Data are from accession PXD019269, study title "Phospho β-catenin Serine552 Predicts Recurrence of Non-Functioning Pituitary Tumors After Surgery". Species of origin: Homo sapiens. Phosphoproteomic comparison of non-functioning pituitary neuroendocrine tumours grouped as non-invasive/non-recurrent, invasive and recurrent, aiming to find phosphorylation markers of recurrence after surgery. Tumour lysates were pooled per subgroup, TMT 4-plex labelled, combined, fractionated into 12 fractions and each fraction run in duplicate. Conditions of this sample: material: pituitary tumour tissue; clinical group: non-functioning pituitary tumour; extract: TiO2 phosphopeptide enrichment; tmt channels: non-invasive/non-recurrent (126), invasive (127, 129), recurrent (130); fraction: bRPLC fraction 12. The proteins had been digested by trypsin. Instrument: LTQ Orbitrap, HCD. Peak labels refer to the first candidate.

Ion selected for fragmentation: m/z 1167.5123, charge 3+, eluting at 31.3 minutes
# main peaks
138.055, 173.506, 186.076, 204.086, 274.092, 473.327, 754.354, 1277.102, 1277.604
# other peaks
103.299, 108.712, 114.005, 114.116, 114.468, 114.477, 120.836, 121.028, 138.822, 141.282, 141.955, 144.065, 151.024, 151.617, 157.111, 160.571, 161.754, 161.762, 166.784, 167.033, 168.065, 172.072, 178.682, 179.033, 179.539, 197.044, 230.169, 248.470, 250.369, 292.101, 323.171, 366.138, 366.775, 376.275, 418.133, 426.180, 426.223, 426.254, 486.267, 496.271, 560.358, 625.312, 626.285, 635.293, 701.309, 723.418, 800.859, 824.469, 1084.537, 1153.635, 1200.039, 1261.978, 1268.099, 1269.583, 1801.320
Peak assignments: 138.055 HexNAc fragment oxonium; 144.065 HexNAc fragment oxonium; 168.065 HexNAc-2H2O oxonium; 186.076 HexNAc-H2O oxonium; 204.086 HexNAc oxonium; 230.169 tag ion; 274.092 NeuAc-H2O oxonium; 292.101 NeuAc oxonium; 366.138 HexHexNAc oxonium; 376.275 y1; 473.327 y2; 496.271 b2; 560.358 y3; 625.312 b3; 626.285 b9-H2O^2; 635.293 b9^2; 723.418 y4; 754.354 b4; 800.859 b12^2; 824.469 y5; 1269.583 b9; 1277.102 Y0^2; 1277.604 Y0^2 isotope
ID: (tmt)-EHEEPTTSEMAEETYSPK(tmt) plus O-linked sugar of composition HexNAc1Hex1NeuAc2 (+947.323 Da), site not determined (confidence 90%)
Observed mass: 3499.515 Da